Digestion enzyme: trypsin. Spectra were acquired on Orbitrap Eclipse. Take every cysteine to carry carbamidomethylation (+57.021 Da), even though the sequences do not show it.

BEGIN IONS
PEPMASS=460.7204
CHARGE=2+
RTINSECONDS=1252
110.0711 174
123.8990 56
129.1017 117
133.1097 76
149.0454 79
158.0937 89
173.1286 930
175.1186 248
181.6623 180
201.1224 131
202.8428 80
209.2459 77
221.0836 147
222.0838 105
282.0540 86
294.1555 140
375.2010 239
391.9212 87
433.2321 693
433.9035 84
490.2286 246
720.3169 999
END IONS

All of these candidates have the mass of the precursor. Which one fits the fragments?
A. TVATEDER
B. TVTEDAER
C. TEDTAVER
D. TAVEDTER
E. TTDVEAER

B = TVTEDAER. Matches (b and y ions) = 3 for A, 5 for B, 1 for C, 1 for D and 2 for E.

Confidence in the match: very strong
Ions assigned:
* 158.0937 = y1-NH3
* 173.1286 = a2
* 175.1186 = y1
* 201.1224 = b2
* 375.2010 = y3
* 490.2286 = y4
* 720.3169 = y6